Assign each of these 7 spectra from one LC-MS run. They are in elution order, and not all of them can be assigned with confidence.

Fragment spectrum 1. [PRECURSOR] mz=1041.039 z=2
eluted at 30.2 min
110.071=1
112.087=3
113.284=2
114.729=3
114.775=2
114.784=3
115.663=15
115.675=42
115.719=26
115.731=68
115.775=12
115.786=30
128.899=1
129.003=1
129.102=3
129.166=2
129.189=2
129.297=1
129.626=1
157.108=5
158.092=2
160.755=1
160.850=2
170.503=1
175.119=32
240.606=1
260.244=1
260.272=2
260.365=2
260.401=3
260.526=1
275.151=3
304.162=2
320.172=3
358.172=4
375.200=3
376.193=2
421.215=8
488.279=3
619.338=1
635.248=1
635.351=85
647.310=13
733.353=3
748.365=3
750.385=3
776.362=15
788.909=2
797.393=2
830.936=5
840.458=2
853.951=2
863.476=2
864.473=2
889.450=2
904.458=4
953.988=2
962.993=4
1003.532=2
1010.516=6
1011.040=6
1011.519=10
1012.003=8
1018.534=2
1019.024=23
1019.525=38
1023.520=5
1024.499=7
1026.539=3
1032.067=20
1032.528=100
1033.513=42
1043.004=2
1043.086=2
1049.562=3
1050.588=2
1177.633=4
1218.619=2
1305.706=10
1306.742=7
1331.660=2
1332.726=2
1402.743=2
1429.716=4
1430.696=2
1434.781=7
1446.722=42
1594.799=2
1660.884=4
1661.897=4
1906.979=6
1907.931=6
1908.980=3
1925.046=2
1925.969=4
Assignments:
m/z 175.12: y1+ +R
m/z 304.16: y2+ +E
m/z 375.20: y3+ +A
m/z 488.28: y4+ +I
m/z 635.35: y5+ +F
m/z 750.39: y6+ +D
m/z 863.48: y7+ +L
m/z 1049.56: y9+ +SV
m/z 1177.63: y10+ +Q
m/z 1305.71: y11+ +K
m/z 1434.78: y12+ +E
m/z 1660.88: y14+ +PE
m/z 830.94: y14++
m/z 962.99: y16++ +YT
m/z 320.17: b2+ +RY
m/z 421.22: b3+ +T
m/z 647.31: b5+ +PE
m/z 776.36: b6+ +E
m/z 904.46: b7+ +K
m/z 1032.53: b8+ +Q
m/z 1218.62: b10+ +SV
m/z 1446.72: b12+ +LD
m/z 797.39: b13++ +F
m/z 853.95: b14++ +I
m/z 889.45: b15++ +A
m/z 1906.98: b16+ +E
m/z 953.99: b16++
m/z 157.11: y1-H2O+
m/z 158.09: y1-NH3+
m/z 358.17: y3-NH3+
m/z 733.35: y6-NH3+
m/z 1907.93: y16-NH3+
m/z 1429.72: b12-NH3+
m/z 748.37: a6+
m/z 112.09: Imm-R-NH3
m/z 1661.90: y14+ M+1
Peptide call: RYTPEEKQSVLDFIAER (99%)
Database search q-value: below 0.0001

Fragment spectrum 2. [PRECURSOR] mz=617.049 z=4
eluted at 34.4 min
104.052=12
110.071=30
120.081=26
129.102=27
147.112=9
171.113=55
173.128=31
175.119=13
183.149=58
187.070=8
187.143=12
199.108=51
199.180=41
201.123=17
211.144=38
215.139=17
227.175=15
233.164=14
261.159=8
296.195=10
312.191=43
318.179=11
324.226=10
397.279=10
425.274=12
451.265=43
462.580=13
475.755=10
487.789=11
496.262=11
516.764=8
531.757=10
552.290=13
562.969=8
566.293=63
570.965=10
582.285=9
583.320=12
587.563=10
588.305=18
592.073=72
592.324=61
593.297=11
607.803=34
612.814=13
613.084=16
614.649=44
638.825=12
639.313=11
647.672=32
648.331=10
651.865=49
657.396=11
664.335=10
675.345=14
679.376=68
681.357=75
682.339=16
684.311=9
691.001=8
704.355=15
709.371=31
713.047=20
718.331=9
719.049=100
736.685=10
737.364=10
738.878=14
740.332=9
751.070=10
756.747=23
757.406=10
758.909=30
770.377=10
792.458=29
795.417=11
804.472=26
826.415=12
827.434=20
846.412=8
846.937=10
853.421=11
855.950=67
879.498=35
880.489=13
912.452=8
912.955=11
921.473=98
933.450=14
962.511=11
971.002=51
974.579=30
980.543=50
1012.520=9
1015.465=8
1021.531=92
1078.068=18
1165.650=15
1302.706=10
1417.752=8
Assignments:
m/z 147.11: y1+ +K
m/z 318.18: y3+ +NG
m/z 593.30: y6+ +FAG
m/z 664.34: y7+ +A
m/z 638.83: y12++
m/z 704.36: y13++ +M
m/z 691.00: y19+++
m/z 736.69: y20+++ +H
m/z 187.07: b2+ +DA
m/z 684.31: b7+
m/z 129.10: y1-H2O+
m/z 104.05: Imm-M
m/z 110.07: Imm-H
m/z 120.08: Imm-F
Peptide call: DAAHAAFMDKMVRDELAFAGNGK (90%)
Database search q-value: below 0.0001
Apparently also in the isolation window: TPIITVMGHVDHGKTSLLDYIR, 4+, precursor 617.33. Ions: y1+ 175.12, b2+ 199.11, b3+ 312.19, b4+ 425.27, y3+ 451.27, y5+ 679.38, y6+ 792.46, y10+ 1165.65, y11+ 1302.71

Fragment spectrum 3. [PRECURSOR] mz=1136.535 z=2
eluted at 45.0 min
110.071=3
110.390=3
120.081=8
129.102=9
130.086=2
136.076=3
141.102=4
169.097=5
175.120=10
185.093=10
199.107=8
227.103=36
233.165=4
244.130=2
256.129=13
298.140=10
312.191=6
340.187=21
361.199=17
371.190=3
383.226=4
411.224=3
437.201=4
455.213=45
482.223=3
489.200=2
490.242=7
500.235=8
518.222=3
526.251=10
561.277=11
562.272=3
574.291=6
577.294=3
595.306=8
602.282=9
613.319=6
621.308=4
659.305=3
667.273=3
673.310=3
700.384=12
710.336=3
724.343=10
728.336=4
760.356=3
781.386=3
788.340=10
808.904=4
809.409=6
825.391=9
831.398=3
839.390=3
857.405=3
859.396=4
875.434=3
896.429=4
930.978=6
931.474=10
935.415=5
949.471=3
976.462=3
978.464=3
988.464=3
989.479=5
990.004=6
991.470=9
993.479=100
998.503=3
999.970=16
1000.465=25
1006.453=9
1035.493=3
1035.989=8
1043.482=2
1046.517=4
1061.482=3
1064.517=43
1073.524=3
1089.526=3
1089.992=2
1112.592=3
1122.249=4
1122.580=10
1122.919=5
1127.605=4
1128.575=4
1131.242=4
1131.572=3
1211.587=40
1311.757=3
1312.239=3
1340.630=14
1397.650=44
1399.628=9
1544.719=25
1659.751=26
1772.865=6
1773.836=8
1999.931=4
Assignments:
m/z 175.12: y1+ +R
m/z 361.20: y2+ +W
m/z 490.24: y3+ +E
m/z 561.28: y4+ +A
m/z 724.34: y5+ +Y
m/z 825.39: y6+ +T
m/z 896.43: y7+ +A
m/z 993.48: y8+ +P
m/z 1064.52: y9+ +A
m/z 1211.59: y10+ +F
m/z 1340.63: y11+ +E
m/z 1397.65: y12+ +G
m/z 1544.72: y13+ +F
m/z 1659.75: y14+ +D
m/z 999.97: y17++ +PEI
m/z 1035.49: y18++ +A
m/z 371.19: b4+
m/z 500.24: b5+ +E
m/z 613.32: b6+ +I
m/z 1061.48: b10+
m/z 976.46: y8-NH3+
m/z 1046.52: y9-H2O+
m/z 185.09: b2-H2O+
m/z 256.13: b3-H2O+
m/z 482.22: b5-H2O+
m/z 595.31: b6-H2O+
m/z 710.34: b7-H2O+
m/z 857.41: b8-H2O+
m/z 141.10: int. AP-CO
m/z 169.10: int. AP
m/z 199.11: int. PE-CO
m/z 227.10: int. PE
m/z 298.14: int. APE
m/z 340.19: int. PEI
m/z 411.22: int. APEI
m/z 455.21: int. PEID
m/z 602.28: int. PEIDF
m/z 659.31: int. PEIDFG
m/z 120.08: Imm-F
m/z 136.08: Imm-Y
m/z 1000.47: y17++ M+1
Peptide call: TTAPEIDFGEFAPATYAEWR (99%)
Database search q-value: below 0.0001

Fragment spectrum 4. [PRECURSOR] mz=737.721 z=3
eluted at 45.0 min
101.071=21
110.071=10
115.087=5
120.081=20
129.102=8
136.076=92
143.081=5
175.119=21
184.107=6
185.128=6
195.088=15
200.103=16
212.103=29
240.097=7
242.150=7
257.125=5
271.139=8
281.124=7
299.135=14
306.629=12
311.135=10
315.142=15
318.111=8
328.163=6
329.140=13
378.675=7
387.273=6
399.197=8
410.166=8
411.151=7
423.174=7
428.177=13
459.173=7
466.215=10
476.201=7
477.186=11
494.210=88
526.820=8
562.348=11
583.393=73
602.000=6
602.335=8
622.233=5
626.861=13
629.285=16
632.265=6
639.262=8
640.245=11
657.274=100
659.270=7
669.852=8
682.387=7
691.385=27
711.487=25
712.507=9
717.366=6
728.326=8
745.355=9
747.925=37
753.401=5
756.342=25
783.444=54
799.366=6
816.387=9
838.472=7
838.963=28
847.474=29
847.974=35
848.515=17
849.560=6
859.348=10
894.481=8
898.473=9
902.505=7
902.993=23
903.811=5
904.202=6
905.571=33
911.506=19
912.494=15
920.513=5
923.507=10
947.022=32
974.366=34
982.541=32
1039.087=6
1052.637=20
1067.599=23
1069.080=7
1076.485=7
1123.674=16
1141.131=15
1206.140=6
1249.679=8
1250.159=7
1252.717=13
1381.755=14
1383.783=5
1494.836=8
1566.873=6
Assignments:
m/z 175.12: y1+ +R
m/z 753.40: y7+
m/z 923.51: y9+ +GL
m/z 318.11: b3+ +MAD
m/z 1076.49: b10+
m/z 110.07: Imm-H
Peptide call: MADRILGM(+15.99)GDIVGLVEHAAAR (75%) or M(+15.99)ADRILGMGDIVGLVEHAAAR (10%)
The peaks do not settle the modification site.
Apparently also in the isolation window: GHGGNAYVCDPNSEFGLAAQQALEEAFGHKPVLVR, 5+, precursor 737.17. Ions: b2+ 195.09, y3+ 387.27, b5+ 423.17, b6+ 494.21, y5+ 583.39, b7+ 657.27, y6+ 711.49, b8+ 756.34, b9+ 859.35, y8+ 905.57, y9+ 1052.64, y10+ 1123.67, y11+ 1252.72, y12+ 1381.76, y13+ 1494.84

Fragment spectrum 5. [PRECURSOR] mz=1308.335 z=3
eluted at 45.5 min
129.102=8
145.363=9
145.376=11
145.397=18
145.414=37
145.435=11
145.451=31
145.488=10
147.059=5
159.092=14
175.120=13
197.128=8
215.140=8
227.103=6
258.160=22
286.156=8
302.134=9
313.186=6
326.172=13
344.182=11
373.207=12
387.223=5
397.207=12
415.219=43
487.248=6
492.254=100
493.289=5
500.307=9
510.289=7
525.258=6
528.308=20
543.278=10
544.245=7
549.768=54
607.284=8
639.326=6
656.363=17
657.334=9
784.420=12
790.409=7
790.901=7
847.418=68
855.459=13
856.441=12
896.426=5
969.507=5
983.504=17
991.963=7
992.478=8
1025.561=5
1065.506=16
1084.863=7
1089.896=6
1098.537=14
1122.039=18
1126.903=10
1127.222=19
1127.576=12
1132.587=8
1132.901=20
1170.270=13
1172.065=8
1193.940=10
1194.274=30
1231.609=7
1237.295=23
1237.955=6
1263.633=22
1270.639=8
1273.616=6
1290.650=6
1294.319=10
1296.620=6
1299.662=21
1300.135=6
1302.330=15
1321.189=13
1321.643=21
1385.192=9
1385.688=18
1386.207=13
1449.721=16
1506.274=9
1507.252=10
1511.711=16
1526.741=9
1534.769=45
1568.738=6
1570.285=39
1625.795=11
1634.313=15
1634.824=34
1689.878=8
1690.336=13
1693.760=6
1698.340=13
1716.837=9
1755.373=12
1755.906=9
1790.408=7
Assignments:
m/z 175.12: y1+ +R
m/z 983.50: y8+
m/z 492.25: y8++
m/z 1098.54: y9+ +D
m/z 549.77: y9++
m/z 607.28: y10++ +D
m/z 790.41: y14++
m/z 847.42: y15++ +N
m/z 991.96: y18++ +SSD
m/z 1065.51: y19++ +F
m/z 1122.04: y20++ +I
m/z 1263.63: y23++ +ALV
m/z 1385.19: y25++ +KD
m/z 1449.72: y26++ +E
m/z 1506.27: y27++ +L
m/z 1534.77: y28++ +G
m/z 1570.29: y29++ +A
m/z 1634.31: y30++ +Q
m/z 1698.34: y31++ +Q
m/z 1790.41: y33++ +AL
m/z 1193.94: y33+++
m/z 1270.64: y35+++ +TE
m/z 215.14: b2+ +IT
m/z 344.18: b3+ +E
m/z 415.22: b4+ +A
m/z 528.31: b5+ +L
m/z 656.36: b6+ +Q
m/z 784.42: b7+ +Q
m/z 855.46: b8+ +A
m/z 1025.56: b10+ +GL
m/z 373.21: y6-H2O++
m/z 896.43: y16-NH3++
m/z 1625.80: y30-NH3++
m/z 197.13: b2-H2O+
m/z 326.17: b3-H2O+
m/z 397.21: b4-H2O+
m/z 510.29: b5-H2O+
m/z 639.33: b6-NH3+
m/z 1290.65: b25-NH3++
m/z 387.22: a4+
m/z 500.31: a5+
m/z 1302.33: parent-H2O+++
m/z 302.13: int. TEA
m/z 313.19: int. ALQ
m/z 1194.27: y33+++ M+1
m/z 1385.69: y25++ M+1
m/z 1634.82: y30++ M+1
Peptide call: ITEALQQAGLEKDALVIFSSDNGPVLDDGYRDFAVR (99%)
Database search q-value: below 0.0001

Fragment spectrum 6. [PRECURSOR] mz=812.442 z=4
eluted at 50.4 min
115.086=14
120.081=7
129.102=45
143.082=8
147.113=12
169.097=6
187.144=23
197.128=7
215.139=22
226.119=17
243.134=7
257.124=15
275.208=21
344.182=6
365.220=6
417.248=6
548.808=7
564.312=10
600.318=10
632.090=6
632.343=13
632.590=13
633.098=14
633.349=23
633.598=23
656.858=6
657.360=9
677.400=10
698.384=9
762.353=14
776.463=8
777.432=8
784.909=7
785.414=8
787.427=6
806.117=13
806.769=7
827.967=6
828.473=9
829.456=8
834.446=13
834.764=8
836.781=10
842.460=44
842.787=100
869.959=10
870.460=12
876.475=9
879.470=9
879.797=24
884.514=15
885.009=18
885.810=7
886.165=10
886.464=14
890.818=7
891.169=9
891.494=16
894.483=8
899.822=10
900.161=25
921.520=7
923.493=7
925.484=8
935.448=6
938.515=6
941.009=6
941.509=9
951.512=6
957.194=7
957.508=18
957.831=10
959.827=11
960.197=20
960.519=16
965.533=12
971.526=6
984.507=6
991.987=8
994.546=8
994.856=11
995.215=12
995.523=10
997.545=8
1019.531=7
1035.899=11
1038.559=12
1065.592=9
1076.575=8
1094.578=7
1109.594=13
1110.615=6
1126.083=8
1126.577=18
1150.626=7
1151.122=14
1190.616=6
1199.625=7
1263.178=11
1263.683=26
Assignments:
m/z 147.11: y1+ +K
m/z 417.25: y4+ +AQA
m/z 564.31: y5+ +F
m/z 677.40: y6+ +I
m/z 776.46: y7+ +V
m/z 891.49: y8+ +D
m/z 1038.56: y9+ +F
m/z 1109.59: y10+ +A
m/z 784.91: y14++
m/z 834.45: y15++ +V
m/z 869.96: y16++ +A
m/z 1019.53: y19++ +ADL
m/z 921.52: y25+++
m/z 143.08: b2+ +AA
m/z 257.12: b3+ +N
m/z 997.55: b9+
m/z 548.81: b10++ +V
m/z 698.38: b13++ +LAD
m/z 941.01: b18++
m/z 129.10: y1-H2O+
m/z 1263.68: b12-NH3+
m/z 115.09: a2+
m/z 120.08: Imm-F
m/z 785.41: y14++ M+1
m/z 870.46: y16++ M+1
m/z 941.51: b18++ M+1
Peptide call: AANIDLDRKVLADLAVSDEKAFDVIFAQAK (99%)
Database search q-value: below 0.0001

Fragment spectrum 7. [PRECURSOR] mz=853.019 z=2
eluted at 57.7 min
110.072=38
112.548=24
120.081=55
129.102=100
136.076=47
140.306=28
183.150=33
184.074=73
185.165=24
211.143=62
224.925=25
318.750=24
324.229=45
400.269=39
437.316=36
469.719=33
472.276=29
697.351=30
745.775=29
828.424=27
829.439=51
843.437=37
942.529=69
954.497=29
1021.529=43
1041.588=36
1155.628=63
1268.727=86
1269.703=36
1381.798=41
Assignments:
m/z 829.44: y7+
m/z 942.53: y8+ +L
m/z 1041.59: y9+ +V
m/z 1155.63: y10+ +N
m/z 1268.73: y11+ +L
m/z 1381.80: y12+ +I
m/z 211.14: b2+ +LP
m/z 324.23: b3+ +I
m/z 437.32: b4+ +I
m/z 183.15: a2+
Peptide call: LPIILNVLEDLLSPR (99%)
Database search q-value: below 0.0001

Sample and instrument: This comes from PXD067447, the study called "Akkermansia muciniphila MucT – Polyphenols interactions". The biological source of the sample is Akkermansia muciniphila ATCC BAA-835. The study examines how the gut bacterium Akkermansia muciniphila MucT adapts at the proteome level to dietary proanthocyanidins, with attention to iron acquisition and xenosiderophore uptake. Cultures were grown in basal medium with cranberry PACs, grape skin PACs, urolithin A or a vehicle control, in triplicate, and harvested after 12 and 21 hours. Experimental condition: strain: MucT (ATCC BAA-835); material: cells; medium: basal medium; treatment: vehicle control; time: 12 h. Protein cleavage by trypsin. Spectra were acquired by HCD fragmentation; the instrument was Orbitrap Exploris 480.